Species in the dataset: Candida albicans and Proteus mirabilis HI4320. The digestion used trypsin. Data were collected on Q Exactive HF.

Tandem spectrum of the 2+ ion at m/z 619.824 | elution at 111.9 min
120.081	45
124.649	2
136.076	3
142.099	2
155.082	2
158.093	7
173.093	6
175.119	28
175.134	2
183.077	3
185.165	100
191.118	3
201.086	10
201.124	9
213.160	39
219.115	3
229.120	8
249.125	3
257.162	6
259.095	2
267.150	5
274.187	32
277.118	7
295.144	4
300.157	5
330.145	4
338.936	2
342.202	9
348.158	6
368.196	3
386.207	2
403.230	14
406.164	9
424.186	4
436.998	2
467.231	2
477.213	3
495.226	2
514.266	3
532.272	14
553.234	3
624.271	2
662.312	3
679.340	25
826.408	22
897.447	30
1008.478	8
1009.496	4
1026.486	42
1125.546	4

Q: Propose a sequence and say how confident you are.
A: LVEAFFEEVR, 0.99

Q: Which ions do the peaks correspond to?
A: 175.119 y1, 274.187 y2, 403.230 y3, 532.272 y4, 679.340 y5, 826.408 y6, 897.447 y7, 1026.486 y8, 213.160 b2, 342.202 b3, 158.093 y1-NH3, 257.162 y2-NH3, 386.207 y3-NH3, 514.266 y4-H2O, 662.312 y5-NH3, 1008.478 y8-H2O, 185.165 a2, 173.093 int EA-CO, 183.077 int EA-H2O, 191.118 int AF-CO, 201.086 int EA, 201.124 int VE-CO, 219.115 int AF, 229.120 int VE, 249.125 int FE-CO, 267.150 int FF-CO, 277.118 int FE, 295.144 int FF, 300.157 int VEA, 330.145 int EAF-H2O, 348.158 int EAF, 406.164 int FEE, 424.186 int FFE, 495.226 int EAFF, 120.081 imm F

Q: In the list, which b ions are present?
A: b2 and b3.

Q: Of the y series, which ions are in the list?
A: y1, y2, y3, y4, y5, y6, y7 and y8.

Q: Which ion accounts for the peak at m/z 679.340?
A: The peak at m/z 679.340 is the ion y5, which here means the last 5 residues (FEEVR), charge 1+.

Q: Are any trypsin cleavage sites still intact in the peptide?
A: There are none.